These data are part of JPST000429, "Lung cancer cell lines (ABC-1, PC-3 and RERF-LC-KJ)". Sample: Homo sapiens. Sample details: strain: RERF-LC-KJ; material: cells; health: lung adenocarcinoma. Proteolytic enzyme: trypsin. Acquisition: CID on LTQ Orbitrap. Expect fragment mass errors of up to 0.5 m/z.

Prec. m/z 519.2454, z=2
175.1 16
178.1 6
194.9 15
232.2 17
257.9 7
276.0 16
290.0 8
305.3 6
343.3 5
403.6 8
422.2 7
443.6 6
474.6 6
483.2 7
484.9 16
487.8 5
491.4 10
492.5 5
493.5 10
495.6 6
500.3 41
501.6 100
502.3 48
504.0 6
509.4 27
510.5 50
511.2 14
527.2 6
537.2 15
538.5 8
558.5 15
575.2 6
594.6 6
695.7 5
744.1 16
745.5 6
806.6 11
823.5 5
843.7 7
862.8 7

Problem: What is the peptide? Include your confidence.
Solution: GHVQDPNDR (confidence 0.99)

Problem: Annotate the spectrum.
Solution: 175.1 = y1; 290.0 = y2; 501.6 = y4; 744.1 = y6; 194.9 = b2; 537.2 = b5; 483.2 = y4-H2O; 276.0 = b3-H2O; 510.5 = parent-H2O++

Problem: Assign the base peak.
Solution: The peak at m/z 501.6 is y4: the last 4 residues (PNDR), charge 1+.

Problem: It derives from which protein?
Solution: N-alpha-acetyltransferase 25, NatB auxiliary subunit (NAA25, Q14CX7), residues 5 to 13.

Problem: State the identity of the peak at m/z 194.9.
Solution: The ion b2 gives the peak at m/z 194.9; it corresponds to the first 2 residues (GH), charge 1+.

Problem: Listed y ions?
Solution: y1, y2, y4 and y6.